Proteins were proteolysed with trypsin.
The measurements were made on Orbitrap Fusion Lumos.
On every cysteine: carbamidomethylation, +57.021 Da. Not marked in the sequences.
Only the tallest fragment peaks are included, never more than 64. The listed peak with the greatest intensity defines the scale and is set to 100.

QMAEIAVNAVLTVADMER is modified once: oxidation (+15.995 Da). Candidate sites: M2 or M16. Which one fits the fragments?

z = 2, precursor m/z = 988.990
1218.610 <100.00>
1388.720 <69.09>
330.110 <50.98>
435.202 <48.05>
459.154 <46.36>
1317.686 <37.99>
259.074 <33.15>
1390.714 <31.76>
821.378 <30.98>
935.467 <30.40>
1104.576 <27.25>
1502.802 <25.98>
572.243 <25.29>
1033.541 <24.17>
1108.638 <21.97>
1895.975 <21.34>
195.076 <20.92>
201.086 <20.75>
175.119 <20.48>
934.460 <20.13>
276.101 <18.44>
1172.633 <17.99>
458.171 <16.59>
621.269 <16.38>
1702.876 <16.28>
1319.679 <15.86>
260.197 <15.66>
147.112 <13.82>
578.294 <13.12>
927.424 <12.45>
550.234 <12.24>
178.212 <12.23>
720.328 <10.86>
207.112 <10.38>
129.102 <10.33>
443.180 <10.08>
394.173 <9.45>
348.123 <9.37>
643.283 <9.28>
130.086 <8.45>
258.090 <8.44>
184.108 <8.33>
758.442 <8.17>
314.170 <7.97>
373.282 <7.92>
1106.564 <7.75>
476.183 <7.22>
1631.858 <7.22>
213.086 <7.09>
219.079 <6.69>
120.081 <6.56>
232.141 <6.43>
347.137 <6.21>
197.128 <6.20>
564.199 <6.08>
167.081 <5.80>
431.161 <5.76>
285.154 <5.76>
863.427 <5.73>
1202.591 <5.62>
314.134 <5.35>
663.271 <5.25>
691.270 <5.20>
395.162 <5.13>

The residue carrying it is M2: QM[+15.9949]AEIAVNAVLTVADMER. Localization to M2 is in line with y3 at 435.202, y11 at 1218.610 and y13 at 1388.720; localization to M16 is not.

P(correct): 99%
What each peak is: [(175.119, "y1"), (201.086, "int(AE)"), (219.079, "int(M[+15.9949]A)"), (258.090, "b2-H2O"), (259.074, "b2-NH3"), (276.101, "b2"), (285.154, "int(AVN)"), (314.170, "int(AEI)"), (330.110, "b3-NH3"), (347.137, "b3"), (348.123, "int(M[+15.9949]AE)"), (435.202, "y3"), (458.171, "b4-H2O"), (459.154, "b4-NH3"), (476.183, "b4"), (550.234, "y4"), (572.243, "b5-NH3"), (621.269, "y5"), (643.283, "b6-NH3"), (720.328, "y6"), (821.378, "y7"), (927.424, "b9-NH3"), (934.460, "y8"), (1033.541, "y9"), (1104.576, "y10"), (1218.610, "y11"), (1317.686, "y12"), (1388.720, "y13")]